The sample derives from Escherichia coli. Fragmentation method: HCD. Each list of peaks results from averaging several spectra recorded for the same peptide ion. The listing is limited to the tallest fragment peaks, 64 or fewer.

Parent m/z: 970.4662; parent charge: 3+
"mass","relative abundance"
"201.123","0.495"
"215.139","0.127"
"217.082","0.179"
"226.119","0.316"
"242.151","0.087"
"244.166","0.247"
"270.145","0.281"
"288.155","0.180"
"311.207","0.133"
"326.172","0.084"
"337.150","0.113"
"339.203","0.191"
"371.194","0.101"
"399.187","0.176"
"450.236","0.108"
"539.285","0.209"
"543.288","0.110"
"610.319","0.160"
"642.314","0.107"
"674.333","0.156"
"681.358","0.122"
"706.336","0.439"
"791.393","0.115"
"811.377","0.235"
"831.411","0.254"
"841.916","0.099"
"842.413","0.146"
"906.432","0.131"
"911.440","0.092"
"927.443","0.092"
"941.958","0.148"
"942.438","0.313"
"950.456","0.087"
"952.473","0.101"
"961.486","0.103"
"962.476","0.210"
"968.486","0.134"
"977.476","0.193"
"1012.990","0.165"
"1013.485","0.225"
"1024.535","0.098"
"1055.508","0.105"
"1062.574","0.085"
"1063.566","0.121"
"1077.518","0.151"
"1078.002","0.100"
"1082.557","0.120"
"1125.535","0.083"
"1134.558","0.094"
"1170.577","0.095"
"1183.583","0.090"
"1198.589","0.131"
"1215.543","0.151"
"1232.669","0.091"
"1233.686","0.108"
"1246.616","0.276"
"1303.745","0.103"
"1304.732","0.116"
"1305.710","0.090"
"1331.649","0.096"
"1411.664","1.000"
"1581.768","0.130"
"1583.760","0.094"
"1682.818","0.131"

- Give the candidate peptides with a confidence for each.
  SLSEPGALEAAAETGLPVC(+58.01)LMHMQGNPK, probability 99%

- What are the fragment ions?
  244.166  y2
543.288  y5
674.333  y6
811.377  y7
942.438  y8
1055.508  y9
842.413  y15^2
1013.485  y19^2
1078.002  y20^2
1134.558  y21^2
1198.589  y23^2
1411.664  y27^2
201.123  b2
288.155  b3
642.314  b7
1125.535  y21-H2O^2
270.145  b3-H2O
399.187  b4-H2O
226.119  PGA internal
242.151  GAL internal
339.203  PGAL internal
371.194  GALE internal
539.285  PGALEA internal